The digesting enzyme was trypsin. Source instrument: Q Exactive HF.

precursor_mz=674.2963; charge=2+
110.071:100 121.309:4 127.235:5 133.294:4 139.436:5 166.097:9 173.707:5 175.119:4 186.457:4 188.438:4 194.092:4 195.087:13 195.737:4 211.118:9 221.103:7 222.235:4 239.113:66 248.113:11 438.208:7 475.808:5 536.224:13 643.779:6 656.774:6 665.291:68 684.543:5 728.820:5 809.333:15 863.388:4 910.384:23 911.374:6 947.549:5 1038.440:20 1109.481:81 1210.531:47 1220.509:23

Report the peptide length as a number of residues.
It contains 11 residues.

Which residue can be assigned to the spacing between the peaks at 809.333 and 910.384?
The difference is 101.051, which corresponds to threonine (T), residue mass 101.048.

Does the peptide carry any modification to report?
Yes, record carbamidomethylation on C6 and carbamidomethylation on C8.

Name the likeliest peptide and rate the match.
HTAQTC(cam)IC(cam)SNR - high

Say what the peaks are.
* 110.07 = H immonium
* 175.12 = y1+
* 211.12 = a2+
* 221.10 = b2-H2O+
* 239.11 = b2+
* 438.21 = b4+
* 536.22 = y4+
* 665.29 = p-H2O++
* 809.33 = y6+
* 910.38 = y7+
* 1038.44 = y8+
* 1109.48 = y9+
* 1210.53 = y10+

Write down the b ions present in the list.
b2 and b4.

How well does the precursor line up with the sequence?
The deviation from the calculated m/z of 674.2983 is -2.9 ppm.

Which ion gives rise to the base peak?
m/z 110.071 corresponds to H immonium, i.e. the immonium ion of histidine.